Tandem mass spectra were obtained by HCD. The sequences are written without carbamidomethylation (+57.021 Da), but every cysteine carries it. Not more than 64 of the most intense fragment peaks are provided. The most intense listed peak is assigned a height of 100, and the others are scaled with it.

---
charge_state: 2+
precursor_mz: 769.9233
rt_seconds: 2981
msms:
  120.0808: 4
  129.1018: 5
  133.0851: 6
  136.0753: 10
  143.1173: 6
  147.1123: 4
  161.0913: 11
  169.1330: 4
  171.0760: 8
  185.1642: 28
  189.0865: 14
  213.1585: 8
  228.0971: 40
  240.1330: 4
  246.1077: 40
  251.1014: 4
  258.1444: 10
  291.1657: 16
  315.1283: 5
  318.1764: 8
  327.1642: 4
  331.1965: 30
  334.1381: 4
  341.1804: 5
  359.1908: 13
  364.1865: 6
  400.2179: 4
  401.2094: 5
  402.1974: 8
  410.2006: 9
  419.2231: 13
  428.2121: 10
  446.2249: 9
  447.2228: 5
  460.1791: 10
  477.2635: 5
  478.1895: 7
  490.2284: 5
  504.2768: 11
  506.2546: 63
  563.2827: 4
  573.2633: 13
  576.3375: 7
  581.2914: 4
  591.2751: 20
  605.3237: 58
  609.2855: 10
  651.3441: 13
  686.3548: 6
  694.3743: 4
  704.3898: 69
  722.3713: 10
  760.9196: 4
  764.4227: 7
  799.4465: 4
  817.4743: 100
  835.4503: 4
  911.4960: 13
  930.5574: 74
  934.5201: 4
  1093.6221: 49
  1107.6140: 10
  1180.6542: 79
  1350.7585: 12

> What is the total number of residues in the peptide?
A total of 15 residues.

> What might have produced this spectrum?
* TSGLSYILVVSQGSK | 99%

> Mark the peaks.
y8 817.4743
y11 1180.6542
y9 930.5574
y7 704.3898
y5 506.2546
y6 605.3237
y10 1093.6221
b3 246.1077
b3-H2O 228.0971
a4 331.1965
internal-LV-CO 185.1642
b6-H2O 591.2751
y3 291.1657
b2 189.0865
b4 359.1908
y4 419.2231
y13 1350.7585
a2 161.0913
b5-H2O 428.2121
Imm-Y 136.0753
b7 722.3713
b6 609.2855
internal-SGL 258.1444
b5 446.2249
internal-LV 213.1585
b2-H2O 171.0760
y4-NH3 402.1974
internal-LSY 364.1865
y1-H2O 129.1018
b4-H2O 341.1804
y4-H2O 401.2094
b9 934.5201
internal-SY 251.1014
a7 694.3743
internal-SGL-H2O 240.1330
prec-H2O++ 760.9196
a6 581.2914
y1 147.1123
b8 835.4503

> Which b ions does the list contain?
b2, b3, b4, b5, b6, b7, b8 and b9.

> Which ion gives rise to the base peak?
Ion: y8. m/z: 817.4743. Corresponds to the last 8 residues (LVVSQGSK), charge 1+.

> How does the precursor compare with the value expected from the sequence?
The calculated m/z equals 769.9249; accordingly, the error equals -2.0 ppm.

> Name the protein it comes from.
Thioredoxin domain-containing protein 3 (NME8, Q8N427), residues 218 to 232.